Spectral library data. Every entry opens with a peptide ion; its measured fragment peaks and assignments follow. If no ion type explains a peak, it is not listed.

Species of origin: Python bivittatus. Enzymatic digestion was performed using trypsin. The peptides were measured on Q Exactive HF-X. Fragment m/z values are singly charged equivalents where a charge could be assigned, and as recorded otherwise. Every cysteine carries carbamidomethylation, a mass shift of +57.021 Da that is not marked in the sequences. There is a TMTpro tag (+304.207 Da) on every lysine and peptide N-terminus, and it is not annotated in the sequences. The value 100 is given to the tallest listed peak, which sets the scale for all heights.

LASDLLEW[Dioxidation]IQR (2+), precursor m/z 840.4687
112.087 : 2 [immonium R-NH3]
158.093 : 2 [y_1-NH3]
175.119 : 18 [y_1]
286.152 : 4 [y_2-NH3]
303.177 : 2 [y_2]
305.215 : 12 [tag ion]
390.304 : 5 [a_1]
418.299 : 13 [b_1]
489.336 : 5 [b_2]
576.367 : 2 [b_3]
617.304 : 24 [y_4-NH3]
634.331 : 7 [y_4]
691.395 : 9 [b_4]
763.375 : 2 [y_5]
776.485 : 1 [a_5]
804.479 : 6 [b_5]
876.458 : 3 [y_6]
917.562 : 6 [b_6]
989.542 : 26 [y_7]
1046.606 : 5 [b_7]
1104.570 : 1 [y_8]
1191.598 : 7 [y_9]
1236.678 : 1 [a_8]
1262.636 : 14 [y_10]
1264.671 : 3 [b_8]
1377.761 : 2 [b_9]
1505.812 : 4 [b_10]
1679.924 : 100 [precursor]
Est. probability: 90%